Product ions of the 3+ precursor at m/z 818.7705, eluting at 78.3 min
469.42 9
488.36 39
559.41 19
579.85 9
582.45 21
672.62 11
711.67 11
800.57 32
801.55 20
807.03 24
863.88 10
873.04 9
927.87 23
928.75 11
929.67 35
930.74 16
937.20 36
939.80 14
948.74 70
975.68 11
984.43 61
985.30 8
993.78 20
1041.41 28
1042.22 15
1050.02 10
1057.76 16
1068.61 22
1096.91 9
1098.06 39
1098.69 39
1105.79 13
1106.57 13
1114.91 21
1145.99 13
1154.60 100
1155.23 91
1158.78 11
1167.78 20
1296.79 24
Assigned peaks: y4 488.36 | y5 559.41 | y6 672.62 | y7 800.57 | y8 929.67 | y9 1057.76 | y10 1158.78 | y10++ 579.85 | y16++ 937.20 | y17++ 993.78 | y18++ 1050.02 | y19++ 1114.91 | b4 469.42 | b5 582.45 | b9 1068.61 | b10 1167.78 | b11 1296.79 | b16++ 948.74 | b17++ 984.43 | b19++ 1098.06 | b20++ 1154.60 | y19-H2O++ 1105.79 | b16-H2O++ or b8 939.80 | y7 M+1 801.55 | y8 M+1 930.74
Rank 1: IIELIENNEVETQEQLADLLK (prob. 99%)
Share of listed intensity explained: 69%
Backbone bonds with an ion: 15 of 20
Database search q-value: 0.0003

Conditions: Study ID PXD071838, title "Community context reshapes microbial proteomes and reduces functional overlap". The proteins had been digested by trypsin. The spectra were recorded with CID fragmentation. Fragment m/z values are accurate only to about 0.5.